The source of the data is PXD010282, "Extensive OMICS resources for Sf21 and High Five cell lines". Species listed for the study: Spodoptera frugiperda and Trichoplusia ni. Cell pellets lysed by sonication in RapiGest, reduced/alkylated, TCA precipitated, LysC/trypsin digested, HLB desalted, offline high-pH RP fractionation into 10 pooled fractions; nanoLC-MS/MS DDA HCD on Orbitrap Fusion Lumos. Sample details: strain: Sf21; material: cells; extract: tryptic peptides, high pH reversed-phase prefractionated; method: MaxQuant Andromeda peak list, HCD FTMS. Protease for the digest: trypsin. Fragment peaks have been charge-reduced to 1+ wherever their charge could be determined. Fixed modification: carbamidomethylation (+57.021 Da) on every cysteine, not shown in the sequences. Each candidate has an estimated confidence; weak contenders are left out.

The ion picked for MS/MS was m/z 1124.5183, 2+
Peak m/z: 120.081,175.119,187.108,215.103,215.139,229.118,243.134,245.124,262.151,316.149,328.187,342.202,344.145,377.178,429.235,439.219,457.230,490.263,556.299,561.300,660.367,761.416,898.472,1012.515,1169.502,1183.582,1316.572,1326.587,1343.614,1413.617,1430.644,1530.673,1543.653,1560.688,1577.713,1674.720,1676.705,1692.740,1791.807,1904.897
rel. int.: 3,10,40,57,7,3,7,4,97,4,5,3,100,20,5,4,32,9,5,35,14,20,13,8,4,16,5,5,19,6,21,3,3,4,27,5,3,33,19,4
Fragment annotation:
mz,ion
175.119,y1
262.151,y2
377.178,y3
490.263,y4
561.300,y5
660.367,y6
761.416,y7
898.472,y8
1012.515,y9
1183.582,y11
1343.614,y12
1430.644,y13
1577.713,y14
1692.740,y15
1791.807,y16
1904.897,y17
215.103,b2
344.145,b3
457.230,b4
556.299,b5
245.124,y2-NH3
1326.587,y12-NH3
1413.617,y13-NH3
1560.688,y14-NH3
1674.720,y15-H2O
439.219,b4-H2O
187.108,a2
316.149,a3
429.235,a4
215.139,internal-EI-CO
229.118,internal-VE
243.134,internal-EI
328.187,internal-IVD
342.202,internal-VEI
120.081,F immonium
Possible sequences: {"DVEIVDFSCGNNHTVAIDSR": "99%"}
Mods: only the fixed ones
Molecular formula: C93H146N28O35S
Mass error: -0.3 ppm
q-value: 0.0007
Species: Spodoptera frugiperda
Neutral mass: 2247.022 Da